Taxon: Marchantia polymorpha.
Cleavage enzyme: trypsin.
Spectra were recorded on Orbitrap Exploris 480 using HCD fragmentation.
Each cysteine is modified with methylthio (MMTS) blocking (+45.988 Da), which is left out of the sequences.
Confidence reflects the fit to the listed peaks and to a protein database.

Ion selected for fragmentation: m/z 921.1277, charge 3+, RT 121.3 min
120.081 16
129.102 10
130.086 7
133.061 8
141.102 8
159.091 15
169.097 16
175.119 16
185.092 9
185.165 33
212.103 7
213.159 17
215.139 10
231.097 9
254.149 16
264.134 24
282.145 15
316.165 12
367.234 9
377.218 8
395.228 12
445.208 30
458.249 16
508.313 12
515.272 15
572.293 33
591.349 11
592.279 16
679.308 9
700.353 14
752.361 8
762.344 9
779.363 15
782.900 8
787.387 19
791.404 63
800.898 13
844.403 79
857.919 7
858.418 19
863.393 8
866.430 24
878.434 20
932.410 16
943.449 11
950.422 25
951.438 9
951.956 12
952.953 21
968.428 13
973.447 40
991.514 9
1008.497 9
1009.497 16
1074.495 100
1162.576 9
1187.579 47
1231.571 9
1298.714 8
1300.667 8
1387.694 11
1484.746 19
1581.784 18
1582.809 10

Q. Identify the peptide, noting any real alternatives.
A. VIPAFEFSTTSPPSIITEGSQGGPWR
ID confidence: high
Other candidates: none

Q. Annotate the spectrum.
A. y1 175.12 | y3 458.25 | y4 515.27 | y5 572.29 | y6 700.35 | y7 787.39 | y8 844.40 | y9 973.45 | y10 1074.50 | y11 1187.58 | y12 1300.67 | y13 1387.69 | y14 1484.75 | y15^2 791.40 | b2 213.16 | b11-H2O 1162.58 | a2 185.17 | int(PA-CO) 141.10 | int(PA) 169.10 | int(SP) 185.09 | int(GGP) 212.10 | int(IT) 215.14 | int(TE) 231.10 | int(SPP-H2O) 264.13 | int(SPP) 282.15 | int(PAF) 316.17 | int(PPSI) 395.23 | int(PAFE) 445.21 | int(PPSII) 508.31 | int(PAFEF) 592.28 | int(PAFEFS) 679.31 | immonium F 120.08 | immonium W 159.09